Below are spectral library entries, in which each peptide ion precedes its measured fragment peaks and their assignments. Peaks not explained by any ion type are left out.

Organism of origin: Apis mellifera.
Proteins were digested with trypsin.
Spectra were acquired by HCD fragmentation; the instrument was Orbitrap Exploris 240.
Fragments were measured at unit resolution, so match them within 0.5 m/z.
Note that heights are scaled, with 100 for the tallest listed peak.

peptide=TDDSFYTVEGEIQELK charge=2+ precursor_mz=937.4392
147.2;35% <y1>|217.1;90% <b2>|243.2;35% <y2-17>|260.2;61% <y2>|332.2;100% <b3>|371.3;59% <y3-18>|401.2;97% <b4-18>|419.2;27% <b4>
500.3;61% <y4-17>|517.4;64% <y4>|518.3;28% <y4 M+1>|630.4;34% <y5>|816.6;51% <y7>|817.5;32% <y7 M+1>|945.5;38% <y8>|1145.8;45% <y10>
Match confidence: 99%

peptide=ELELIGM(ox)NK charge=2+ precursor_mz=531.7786
102.2;30% <a1>|129.2;34% <y1-18>|147.2;26% <y1>|215.2;100% <a2>|225.2;36% <b2-18>|243.2;45% <b2>|261.2;30% <y2>|344.3;9% <a3>
354.2;34% <b3-18>|372.2;17% <b3>|465.3;65% <y4>|466.3;15% <y4 M+1>|578.4;37% <y5>|579.3;9% <y5 M+1>|691.5;19% <y6>|820.5;11% <y7>
Match confidence: 99%

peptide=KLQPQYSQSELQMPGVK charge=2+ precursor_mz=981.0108
147.3;10% <y1>|224.3;8% <b2-18>|242.3;17% <b2>|246.3;8% <y2>|286.2;5% <y3-17>|303.3;11% <y3>|352.3;36% <b3-18>|370.3;37% <b3>
371.3;11% <b3 M+1>|382.3;5% <y4-18>|400.4;100% <y4>|401.3;20% <y4 M+1>|531.4;21% <y5>|532.3;6% <y5 M+1>|659.5;5% <y6>|772.5;7% <y7>
988.6;6% <y9>|989.6;5% <y9 M+1>|1043.6;5% <b9-17>|1116.6;5% <y10>|1189.7;7% <b10>|1190.7;5% <b10 M+1>|1203.8;9% <y11>|1204.7;6% <y11 M+1>
1302.8;6% <b11>|1303.8;5% <b11 M+1>|1366.8;6% <y12>|1367.8;5% <y12 M+1>|1430.8;5% <b12>|1591.9;20% <y14>|1592.9;19% <y14 M+1>
Match confidence: 99%

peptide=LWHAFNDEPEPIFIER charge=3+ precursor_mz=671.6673
159.2;17% <immonium W>|175.3;18% <y1>|209.2;16% <y3^2+>|219.2;7% <b3^2+>|339.3;8% <y5^2+>|388.0;21% <y6^2+>|417.3;11% <y3>|437.3;31% <b3>
438.2;9% <b3 M+1>|508.3;17% <b4>|564.4;51% <y4>|655.4;19% <b5>|656.4;8% <b5 M+1>|677.5;15% <y5>|678.4;8% <y5 M+1>|774.5;100% <y6>
775.5;48% <y6 M+1>|884.4;18% <b7>|903.6;10% <y7>|996.5;7% <b8-17>|1000.6;34% <y8>|1001.6;19% <y8 M+1>|1013.5;19% <b8>|1014.6;9% <b8 M+1>
Match confidence: 99%

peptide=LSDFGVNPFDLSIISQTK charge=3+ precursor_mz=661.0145
147.2;37% <y1>|173.2;38% <a2>|183.2;48% <b2-18>|201.2;100% <b2>|248.2;32% <y2>|298.2;33% <b3-18>|316.2;25% <b3>|358.3;24% <y3-18>
463.3;78% <y4 or b4>|520.3;20% <b5>|576.4;65% <y5>|577.4;26% <y5 M+1>|619.4;23% <b6>|689.4;33% <y6>|733.4;26% <b7>|776.5;46% <y7>
1004.6;32% <y9>|1005.6;21% <y9 M+1>
Match confidence: 99%

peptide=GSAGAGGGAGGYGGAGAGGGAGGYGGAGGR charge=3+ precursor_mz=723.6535
175.2;8% <y1>|198.2;14% <b3-18>|215.2;12% <y2-17>|255.2;10% <b4-18>|272.2;12% <y3-17>|289.3;11% <y3>|326.3;15% <b5-18>|344.3;10% <b5>
360.3;7% <y4>|383.2;9% <b6-18>|417.3;19% <y5>|457.3;7% <y6-17>|460.8;7% <b13^2+>|474.3;64% <y6>|475.3;18% <y6 M+1>|524.9;9% <b15^2+>
553.3;8% <b16^2+>|568.3;10% <b9-18>|637.5;25% <y7>|638.4;8% <y7 M+1>|694.4;32% <y8>|695.4;14% <y8 M+1>|751.5;100% <y9>|752.5;43% <y9 M+1>
822.5;21% <y10>|823.5;10% <y10 M+1>|879.5;24% <y11>|880.5;10% <y11 M+1>|936.5;25% <y12>|937.5;14% <y12 M+1>|959.4;9% <b14-18>|977.5;16% <b14 or y27^2+>
993.6;52% <y13>|994.6;28% <y13 M+1>|1064.6;8% <y14>|1087.5;8% <b16-18>|1105.6;13% <b16>|1106.6;7% <b16 M+1>|1121.6;14% <y15>|1122.6;7% <y15 M+1>
Match confidence: 99%